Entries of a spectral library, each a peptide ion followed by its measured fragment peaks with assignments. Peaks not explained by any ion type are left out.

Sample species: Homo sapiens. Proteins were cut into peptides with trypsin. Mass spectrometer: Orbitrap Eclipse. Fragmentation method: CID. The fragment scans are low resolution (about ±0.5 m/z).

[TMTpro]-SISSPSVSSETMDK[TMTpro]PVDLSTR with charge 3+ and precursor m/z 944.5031
392.28  6 "b1"
476.35  45 "y4"
477.30  13 "y4 isotope"
505.35  6 "b2"
591.34  6 "y5"
592.38  9 "b3"
610.51  100 "y8^2+"
661.43  5 "b4-H2O"
667.98  5 "y9^2+"
679.44  15 "b4"
680.46  4 "b4 isotope"
784.09  14 "y11^2+"
787.44  27 "y7"
788.45  10 "y7 isotope"
845.49  5 "b6-H2O"
863.58  6 "b6"
892.16  6 "y13^2+"
962.60  9 "b7"
1023.23  43 "b14^2+"
1062.68  5 "b15-H2O^2+"
1071.62  4 "b15^2+"
1077.35  18 "y17^2+"
1120.95  13 "y18^2+ or b16^2+"
1164.31  20 "y19^2+"
1169.80  6 "b17-H2O^2+"
1178.81  87 "b17^2+"
1219.75  14 "y8"
1220.85  21 "y20^2+"
1235.41  9 "b18^2+"
1265.63  9 "b10"
1334.74  5 "y9"
1612.82  38 "b13"
1613.83  21 "b13 isotope"
ID confidence: secure

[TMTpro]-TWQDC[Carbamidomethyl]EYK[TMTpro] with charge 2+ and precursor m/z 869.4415
406.30  17 "b1"
451.35  27 "y1"
592.37  12 "b2"
614.44  38 "y2"
615.43  5 "y2 isotope"
720.44  23 "b3"
721.39  5 "b3 isotope"
743.45  13 "y3"
835.47  100 "b4"
836.54  15 "b4 isotope"
860.54  22 "prec-H2O^2+"
886.43  7 "y4-NH3"
903.46  98 "y4"
904.49  13 "y4 isotope"
995.53  12 "b5"
1018.50  31 "y5"
1096.53  5 "a6"
1124.56  39 "b6"
1125.59  7 "b6 isotope"
1129.51  7 "y6-NH3"
1146.54  23 "y6"
1287.61  34 "b7"
1288.56  8 "b7 isotope"
1332.68  42 "y7"
1333.67  9 "y7 isotope"
ID confidence: secure

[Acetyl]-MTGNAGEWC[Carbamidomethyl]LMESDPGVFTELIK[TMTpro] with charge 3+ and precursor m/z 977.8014
451.31  100 "y1"
452.33  15 "y1 isotope"
517.20  32 "b5"
564.41  70 "y2"
565.44  15 "y2 isotope"
654.53  48 "y9^2+"
677.51  42 "y3"
703.26  27 "b7"
711.79  20 "b12^2+"
755.67  26 "y11^2+ or b13^2+"
806.53  15 "y4"
820.05  33 "y12^2+"
885.61  27 "y13^2+"
889.35  29 "b8"
890.42  12 "b8 isotope"
907.57  18 "y5"
930.61  13 "b17-H2O^2+"
942.09  19 "y14^2+"
1012.87  10 "b18^2+"
1022.24  65 "y15^2+"
1049.39  13 "b9"
1054.64  32 "y6"
1055.62  15 "y6 isotope"
1106.16  11 "y16-H2O^2+"
1115.30  75 "y16^2+"
1162.51  26 "b10"
1163.50  11 "b10 isotope"
1179.75  12 "y17^2+"
1184.65  29 "b21^2+"
1208.36  84 "y18^2+"
1241.31  43 "b22^2+"
1243.84  19 "y19^2+"
1293.46  29 "b11"
1294.53  20 "b11 isotope"
1307.79  10 "y9"
1422.53  26 "b12"
1423.59  14 "b12 isotope"
1509.55  21 "b13"
1510.55  17 "b13 isotope"
1624.59  12 "b14"
ID confidence: secure

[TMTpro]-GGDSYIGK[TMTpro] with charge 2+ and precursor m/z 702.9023
451.32  52 "y1"
452.38  12 "y1 isotope"
508.40  80 "y2"
534.27  95 "b3"
621.41  51 "y3"
693.75  52 "prec-H2O^2+"
784.48  42 "y4"
871.54  100 "y5"
872.48  17 "y5 isotope"
897.52  53 "b6"
898.48  17 "b6 isotope"
954.50  27 "b7"
ID confidence: secure